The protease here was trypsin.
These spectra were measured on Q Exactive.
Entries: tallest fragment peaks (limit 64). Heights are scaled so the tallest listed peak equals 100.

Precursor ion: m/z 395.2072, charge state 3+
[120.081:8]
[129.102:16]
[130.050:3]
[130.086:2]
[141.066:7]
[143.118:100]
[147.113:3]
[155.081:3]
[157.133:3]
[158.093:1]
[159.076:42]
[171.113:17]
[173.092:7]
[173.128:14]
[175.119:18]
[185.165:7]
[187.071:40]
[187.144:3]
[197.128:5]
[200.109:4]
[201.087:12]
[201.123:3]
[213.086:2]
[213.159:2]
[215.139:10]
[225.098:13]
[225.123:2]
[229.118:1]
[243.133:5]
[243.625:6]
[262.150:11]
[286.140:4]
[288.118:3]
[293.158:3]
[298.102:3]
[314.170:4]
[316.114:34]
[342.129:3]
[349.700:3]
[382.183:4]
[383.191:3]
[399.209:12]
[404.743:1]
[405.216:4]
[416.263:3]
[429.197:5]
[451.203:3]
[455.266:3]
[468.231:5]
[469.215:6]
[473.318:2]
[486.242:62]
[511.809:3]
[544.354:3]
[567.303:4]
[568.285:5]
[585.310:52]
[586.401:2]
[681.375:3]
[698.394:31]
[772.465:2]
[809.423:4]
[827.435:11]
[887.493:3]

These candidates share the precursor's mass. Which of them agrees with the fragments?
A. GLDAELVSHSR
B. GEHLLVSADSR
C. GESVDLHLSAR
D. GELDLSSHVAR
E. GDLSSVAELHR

A = GLDAELVSHSR. The number of matched b and y ions is 13 for A, 3 for B, 2 for C, 2 for D and 2 for E.

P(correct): 99%
Fragment assignments: 143.118 [a2]; 158.093 [y1-NH3]; 159.076 [internal-DA-CO]; 171.113 [b2]; 173.092 [internal-AE-CO]; 175.119 [y1]; 185.165 [internal-LV-CO]; 187.071 [internal-DA]; 200.109 [y3^2]; 201.087 [internal-AE]; 201.123 [internal-LD-CO]; 213.159 [internal-LV]; 215.139 [internal-EL-CO]; 225.098 [internal-SH]; 225.123 [internal-EL-H2O]; 229.118 [internal-LD]; 243.133 [internal-EL]; 243.625 [y4^2]; 262.150 [y2]; 286.140 [b3]; 293.158 [y5^2]; 298.102 [internal-DAE-H2O]; 314.170 [internal-AEL]; 316.114 [internal-DAE]; 349.700 [y6^2]; 382.183 [y3-NH3]; 399.209 [y3]; 405.216 [y7-H2O^2]; 429.197 [internal-LDAE]; 468.231 [y4-H2O]; 469.215 [y4-NH3]; 486.242 [y4]; 567.303 [y5-H2O]; 568.285 [y5-NH3]; 585.310 [y5]; 698.394 [y6]; 809.423 [y7-H2O]; 827.435 [y7]